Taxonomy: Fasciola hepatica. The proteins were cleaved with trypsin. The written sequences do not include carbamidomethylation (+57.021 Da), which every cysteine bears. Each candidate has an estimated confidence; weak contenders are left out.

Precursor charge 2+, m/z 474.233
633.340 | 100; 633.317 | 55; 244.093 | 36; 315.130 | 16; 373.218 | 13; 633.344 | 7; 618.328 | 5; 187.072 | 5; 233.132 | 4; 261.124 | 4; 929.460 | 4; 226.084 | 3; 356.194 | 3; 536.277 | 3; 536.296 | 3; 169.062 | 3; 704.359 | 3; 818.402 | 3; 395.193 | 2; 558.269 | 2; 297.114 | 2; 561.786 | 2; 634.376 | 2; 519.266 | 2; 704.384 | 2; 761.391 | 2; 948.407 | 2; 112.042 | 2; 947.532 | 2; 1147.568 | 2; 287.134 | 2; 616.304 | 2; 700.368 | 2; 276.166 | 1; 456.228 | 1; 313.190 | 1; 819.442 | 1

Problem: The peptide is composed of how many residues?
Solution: 9 amino acid residues.

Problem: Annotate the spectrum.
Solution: y5+ = 633.340, b3+ = 244.093, b4+ = 315.130, y3+ = 373.218, b2+ = 187.072, internal-PY = 261.124, b3-H2O+ = 226.084, y3-NH3+ = 356.194, y4+ = 536.277, b2-H2O+ = 169.062, y8+ = 818.402, b4-H2O+ = 297.114, y4-NH3+ = 519.266, y6+ = 704.384, y7+ = 761.391, a4+ = 287.134, y5-NH3+ = 616.304, y2+ = 276.166

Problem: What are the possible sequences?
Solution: [+42.0106]-SGGAPYPTR
Estimated probability: 99%

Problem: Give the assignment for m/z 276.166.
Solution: m/z 276.166, ion y2+, the last 2 residues (TR), charge 1+.

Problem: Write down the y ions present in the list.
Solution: y2, y3, y4, y5, y6, y7 and y8.

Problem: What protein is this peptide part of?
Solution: Transmembrane BAX inhibitor motif containing 1 (D915_009543, A0A4E0QX54), residues 2 to 10.